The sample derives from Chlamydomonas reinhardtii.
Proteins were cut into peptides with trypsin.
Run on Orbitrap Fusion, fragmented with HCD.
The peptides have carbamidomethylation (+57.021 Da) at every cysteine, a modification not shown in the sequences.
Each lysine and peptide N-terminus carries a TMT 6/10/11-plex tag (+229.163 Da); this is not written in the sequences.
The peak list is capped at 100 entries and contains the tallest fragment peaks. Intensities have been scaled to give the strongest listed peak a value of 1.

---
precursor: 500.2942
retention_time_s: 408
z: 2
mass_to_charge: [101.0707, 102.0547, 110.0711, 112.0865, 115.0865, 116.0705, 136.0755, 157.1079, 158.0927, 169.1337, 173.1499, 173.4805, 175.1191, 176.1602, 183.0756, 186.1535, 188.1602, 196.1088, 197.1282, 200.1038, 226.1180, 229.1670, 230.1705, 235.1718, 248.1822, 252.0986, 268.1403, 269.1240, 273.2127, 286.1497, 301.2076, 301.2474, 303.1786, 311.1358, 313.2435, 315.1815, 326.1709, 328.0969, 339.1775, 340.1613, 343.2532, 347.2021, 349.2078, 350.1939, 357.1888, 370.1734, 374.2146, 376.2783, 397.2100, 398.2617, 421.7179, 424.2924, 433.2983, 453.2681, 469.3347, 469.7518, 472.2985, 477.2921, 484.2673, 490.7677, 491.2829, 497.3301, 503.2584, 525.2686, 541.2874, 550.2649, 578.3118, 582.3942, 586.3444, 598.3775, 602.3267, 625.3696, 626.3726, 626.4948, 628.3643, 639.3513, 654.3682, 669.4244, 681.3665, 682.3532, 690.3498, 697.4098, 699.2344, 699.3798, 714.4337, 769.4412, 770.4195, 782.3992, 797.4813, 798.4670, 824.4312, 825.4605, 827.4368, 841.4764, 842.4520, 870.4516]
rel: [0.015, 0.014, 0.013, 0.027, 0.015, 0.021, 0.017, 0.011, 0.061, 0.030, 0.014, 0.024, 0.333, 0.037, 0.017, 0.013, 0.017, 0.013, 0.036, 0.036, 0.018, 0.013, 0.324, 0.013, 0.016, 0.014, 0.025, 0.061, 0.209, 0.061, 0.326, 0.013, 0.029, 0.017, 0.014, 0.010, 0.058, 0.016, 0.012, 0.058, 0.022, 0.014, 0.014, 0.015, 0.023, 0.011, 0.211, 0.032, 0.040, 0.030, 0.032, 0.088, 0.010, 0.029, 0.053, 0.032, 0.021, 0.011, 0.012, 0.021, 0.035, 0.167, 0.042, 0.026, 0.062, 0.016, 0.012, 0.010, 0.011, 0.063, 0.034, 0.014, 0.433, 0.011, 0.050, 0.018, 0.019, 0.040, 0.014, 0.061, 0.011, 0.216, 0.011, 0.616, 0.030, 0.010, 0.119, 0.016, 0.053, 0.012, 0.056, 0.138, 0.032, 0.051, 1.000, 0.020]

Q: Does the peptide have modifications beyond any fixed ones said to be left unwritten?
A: No, there is none to report.

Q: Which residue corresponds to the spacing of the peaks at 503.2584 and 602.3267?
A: Observed difference: 99.0683. Matching residue: valine (V). Residue mass: 99.0684.

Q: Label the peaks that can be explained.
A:
Q immonium	101.0707
E immonium	102.0547
R-17 immonium	112.0865
y1-18	157.1079
y1-17	158.0927
internal PV-28	169.1337
y1	175.1191
internal PV	197.1282
internal AQ	200.1038
whole tag	230.1705
a1	273.2127
y2-17	286.1497
b1	301.2076
y2	303.1786
internal PVE	326.1709
y6^2+	350.1939
y3-17	357.1888
y3	374.2146
internal PVEA	397.2100
b2	398.2617
a3	469.3347
b3	497.3301
y4	503.2584
internal PVEAQ	525.2686
a4	598.3775
y5	602.3267
b4	626.3726
y6-18	681.3665
y6-17	682.3532
b5	697.4098
y6	699.3798

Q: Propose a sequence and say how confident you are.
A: APVEAQR (prob. 0.99)